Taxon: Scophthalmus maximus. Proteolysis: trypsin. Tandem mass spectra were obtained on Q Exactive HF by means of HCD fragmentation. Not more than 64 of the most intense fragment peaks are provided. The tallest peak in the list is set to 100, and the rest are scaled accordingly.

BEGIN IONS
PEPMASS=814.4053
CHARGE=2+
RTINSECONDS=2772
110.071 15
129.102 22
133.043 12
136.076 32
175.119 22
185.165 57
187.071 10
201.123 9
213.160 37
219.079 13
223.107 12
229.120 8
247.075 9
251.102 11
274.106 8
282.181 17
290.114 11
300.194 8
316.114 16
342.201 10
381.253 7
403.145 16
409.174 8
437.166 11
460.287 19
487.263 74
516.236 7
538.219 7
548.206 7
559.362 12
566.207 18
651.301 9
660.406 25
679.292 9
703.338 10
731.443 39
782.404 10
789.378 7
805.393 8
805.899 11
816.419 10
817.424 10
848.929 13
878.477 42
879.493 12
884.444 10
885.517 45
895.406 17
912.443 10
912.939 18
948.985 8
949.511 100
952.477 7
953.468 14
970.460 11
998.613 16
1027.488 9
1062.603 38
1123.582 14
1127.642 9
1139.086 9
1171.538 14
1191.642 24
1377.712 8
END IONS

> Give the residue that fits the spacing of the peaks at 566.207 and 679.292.
The separation is 113.085, consistent with leucine or isoleucine (L/I) at residue mass 113.084.

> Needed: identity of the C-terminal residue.
R (arginine).

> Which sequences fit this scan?
* YSGEEIAM(ox)ATVTALR (confidence 99%)

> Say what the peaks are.
136.076 = imm(Y), 175.119 = y1, 187.071 = internal GE, 201.123 = internal TV, 219.079 = internal AM(ox), 223.107 = a2, 251.102 = b2, 274.106 = internal SGE, 290.114 = b3-H2O, 316.114 = internal GEE, 403.145 = internal SGEE, 409.174 = a4, 437.166 = b4, 460.287 = y4, 548.206 = b5-H2O, 559.362 = y5, 566.207 = b5, 651.301 = a6, 660.406 = y6, 679.292 = b6, 731.443 = y7, 782.404 = precursor-CH4SO++, 805.393 = precursor-H2O++, 805.899 = precursor-NH3++, 878.477 = y8, 885.517 = y9-CH4SO, 949.511 = y9, 1062.603 = y10, 1127.642 = y11-CH4SO, 1191.642 = y11, 1377.712 = y13

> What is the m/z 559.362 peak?
For m/z 559.362, the assignment is y5: the last 5 residues (VTALR), charge 1+.